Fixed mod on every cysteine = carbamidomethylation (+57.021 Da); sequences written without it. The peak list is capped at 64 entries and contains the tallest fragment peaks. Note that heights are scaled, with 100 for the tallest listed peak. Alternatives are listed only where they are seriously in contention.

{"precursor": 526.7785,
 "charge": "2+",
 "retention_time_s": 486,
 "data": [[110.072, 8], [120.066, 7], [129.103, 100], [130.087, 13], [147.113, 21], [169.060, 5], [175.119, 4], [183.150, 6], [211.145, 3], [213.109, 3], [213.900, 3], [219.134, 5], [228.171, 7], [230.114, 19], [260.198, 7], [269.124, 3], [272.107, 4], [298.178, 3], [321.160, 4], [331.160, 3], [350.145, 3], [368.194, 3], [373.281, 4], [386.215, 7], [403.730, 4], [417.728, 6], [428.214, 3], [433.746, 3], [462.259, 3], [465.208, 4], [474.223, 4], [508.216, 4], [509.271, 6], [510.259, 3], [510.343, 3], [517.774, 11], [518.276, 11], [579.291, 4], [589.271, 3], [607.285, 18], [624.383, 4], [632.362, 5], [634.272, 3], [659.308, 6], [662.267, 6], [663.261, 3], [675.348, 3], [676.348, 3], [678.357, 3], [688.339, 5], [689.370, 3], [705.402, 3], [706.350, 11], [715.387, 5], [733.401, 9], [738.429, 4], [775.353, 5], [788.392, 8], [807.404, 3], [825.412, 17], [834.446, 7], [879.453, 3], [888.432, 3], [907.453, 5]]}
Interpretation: EGGANNHLLK
Match confidence: 99%
Other candidates: none
Modifications: none | Elemental formula: C44H73N15O15 | Error: +1.3 ppm | Bond coverage: 8 of 9 | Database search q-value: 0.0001 | Organism: Danio rerio | Neutral mass: 1051.542 Da | Order not shown by the fragments: G3-A4
Fragment annotation:
129.103: y1-H2O
147.113: y1
130.087: y1-NH3
518.276: precursor-H2O^2 13C
517.774: precursor-H2O^2
110.072: imm. H
260.198: y2
662.267: b7-H2O
169.060: b2-H2O
775.353: b8-H2O
738.429: y6
373.281: y3
624.383: y5
433.746: y8^2
510.343: y4
888.432: b9-H2O
462.259: y9^2

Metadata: The sample was obtained from Danio rerio. Experimental condition: material: gastrointestinal tract. Protein digestion was performed with trypsin. Peptides were fragmented with HCD and the spectra were recorded on Q Exactive HF.